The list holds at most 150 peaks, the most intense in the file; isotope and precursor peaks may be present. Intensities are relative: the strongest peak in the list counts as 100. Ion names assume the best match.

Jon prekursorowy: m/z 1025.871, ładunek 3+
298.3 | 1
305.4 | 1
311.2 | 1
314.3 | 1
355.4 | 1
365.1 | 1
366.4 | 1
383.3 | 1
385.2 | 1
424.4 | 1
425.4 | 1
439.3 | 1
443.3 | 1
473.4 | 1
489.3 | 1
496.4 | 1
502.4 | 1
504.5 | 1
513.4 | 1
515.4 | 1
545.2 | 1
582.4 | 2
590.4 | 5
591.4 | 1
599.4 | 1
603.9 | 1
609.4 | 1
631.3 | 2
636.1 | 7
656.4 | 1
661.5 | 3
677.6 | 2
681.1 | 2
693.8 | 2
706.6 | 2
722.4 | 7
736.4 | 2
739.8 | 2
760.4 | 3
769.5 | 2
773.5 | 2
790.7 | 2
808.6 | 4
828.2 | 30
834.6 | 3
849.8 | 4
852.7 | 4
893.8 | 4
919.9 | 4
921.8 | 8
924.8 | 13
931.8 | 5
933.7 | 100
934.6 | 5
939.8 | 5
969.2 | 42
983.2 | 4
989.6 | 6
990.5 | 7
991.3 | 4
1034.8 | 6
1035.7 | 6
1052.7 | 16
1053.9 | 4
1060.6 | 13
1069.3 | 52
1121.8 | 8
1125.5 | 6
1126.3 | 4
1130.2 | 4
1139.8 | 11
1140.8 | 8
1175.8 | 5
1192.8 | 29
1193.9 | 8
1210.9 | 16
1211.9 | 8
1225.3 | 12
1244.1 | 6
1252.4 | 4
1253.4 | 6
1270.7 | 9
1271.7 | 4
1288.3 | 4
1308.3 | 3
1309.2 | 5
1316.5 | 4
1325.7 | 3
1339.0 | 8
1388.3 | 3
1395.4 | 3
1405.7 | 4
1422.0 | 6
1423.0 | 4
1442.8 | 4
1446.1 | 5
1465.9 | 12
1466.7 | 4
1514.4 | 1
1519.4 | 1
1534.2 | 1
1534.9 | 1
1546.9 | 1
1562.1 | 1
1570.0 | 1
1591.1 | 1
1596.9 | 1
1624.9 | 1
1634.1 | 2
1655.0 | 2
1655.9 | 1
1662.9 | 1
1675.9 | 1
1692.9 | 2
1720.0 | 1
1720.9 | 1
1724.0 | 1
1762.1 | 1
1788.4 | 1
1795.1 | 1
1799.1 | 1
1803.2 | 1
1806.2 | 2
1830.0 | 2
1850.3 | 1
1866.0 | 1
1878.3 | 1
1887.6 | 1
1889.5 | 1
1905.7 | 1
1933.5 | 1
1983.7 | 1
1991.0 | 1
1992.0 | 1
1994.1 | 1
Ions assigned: 590.4 -> y4, 591.4 -> y4 M+1, 636.1 -> y11^2, 661.5 -> y5, 760.4 -> y6, 828.2 -> y14^2, 921.8 -> b9-18, 924.8 -> y16-18^2, 933.7 -> y16^2, 939.8 -> b9, 969.2 -> y17^2, 989.6 -> y8, 1034.8 -> b10-18, 1052.7 -> b10, 1053.9 -> b10 M+1, 1060.6 -> y9, 1069.3 -> y19^2, 1121.8 -> b11-18, 1125.5 -> y20^2, 1139.8 -> b11, 1140.8 -> b11 M+1, 1192.8 -> b12-18, 1193.9 -> b12-18 M+1, 1210.9 -> b12, 1211.9 -> b12 M+1, 1225.3 -> y22^2, 1270.7 -> y11, 1271.7 -> y11 M+1, 1308.3 -> b25^2, 1422.0 -> b14, 1423.0 -> b14 M+1, 1442.8 -> y12, 1634.1 -> b16, 1806.2 -> b17
Proposed peptide: TVLLSIQALLSAPNPDD[Carbamidomethyl]PLANDVAEQWK, 75%; else TVLLSIQALLSAPNPD[Carbamidomethyl]DPLANDVAEQWK, 15%
The site of the modification is ambiguous.
Source protein: Ubiquitin-conjugating enzyme E2 N (UBE2N, P61088)
Organism: Homo sapiens

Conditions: The sample was sourced from Homo sapiens. Recorded for this sample: strain: MDA-MB-231; material: cells; extract: avidin pulldown of biotinylated proteins. Proteolysis: trypsin. The spectra were recorded on LTQ Orbitrap Velos. MS2 resolution: low (0.5 m/z tolerance).